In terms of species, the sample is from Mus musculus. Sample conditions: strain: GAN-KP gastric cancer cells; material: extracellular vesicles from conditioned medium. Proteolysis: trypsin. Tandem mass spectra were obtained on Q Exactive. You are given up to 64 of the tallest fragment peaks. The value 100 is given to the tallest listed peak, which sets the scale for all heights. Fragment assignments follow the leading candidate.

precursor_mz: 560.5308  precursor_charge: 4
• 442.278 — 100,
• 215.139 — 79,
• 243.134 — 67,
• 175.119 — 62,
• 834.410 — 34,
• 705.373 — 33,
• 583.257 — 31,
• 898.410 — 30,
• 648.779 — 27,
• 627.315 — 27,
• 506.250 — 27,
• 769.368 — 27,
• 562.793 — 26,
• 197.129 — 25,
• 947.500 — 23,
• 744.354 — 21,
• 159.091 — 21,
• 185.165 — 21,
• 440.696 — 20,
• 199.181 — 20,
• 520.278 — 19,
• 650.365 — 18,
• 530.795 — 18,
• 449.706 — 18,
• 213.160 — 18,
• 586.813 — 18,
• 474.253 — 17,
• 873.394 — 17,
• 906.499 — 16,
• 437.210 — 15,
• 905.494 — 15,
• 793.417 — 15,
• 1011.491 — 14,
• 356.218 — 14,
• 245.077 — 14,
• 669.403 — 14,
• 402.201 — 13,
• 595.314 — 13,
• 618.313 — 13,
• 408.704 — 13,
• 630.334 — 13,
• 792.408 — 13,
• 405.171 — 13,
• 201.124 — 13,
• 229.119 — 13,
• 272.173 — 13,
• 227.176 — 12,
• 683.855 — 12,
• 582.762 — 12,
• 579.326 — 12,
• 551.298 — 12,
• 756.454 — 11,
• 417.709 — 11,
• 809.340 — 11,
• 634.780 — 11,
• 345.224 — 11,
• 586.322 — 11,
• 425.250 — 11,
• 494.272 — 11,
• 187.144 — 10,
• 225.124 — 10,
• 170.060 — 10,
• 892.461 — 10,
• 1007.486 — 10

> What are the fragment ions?
175.119: y1 | 437.210: y3 | 769.368: y6 | 898.410: y7 | 449.706: y7^2+ | 1011.491: y8 | 506.250: y8^2+ | 562.793: y9^2+ | 627.315: y10^2+ | 683.855: y11^2+ | 402.201: b4 | 744.354: b7 | 873.394: b8 | 705.373: y6-64 | 834.410: y7-64 | 417.709: y7-64^2+ | 947.500: y8-64 | 474.253: y8-64^2+ | 530.795: y9-64^2+ | 595.314: y10-64^2+ | 618.313: y10-18^2+ | 356.218: int. LEI

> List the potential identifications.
{"DGKTLNDELEIIEGM(ox)KFDR": 0.99}

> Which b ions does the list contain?
b4, b7 and b8.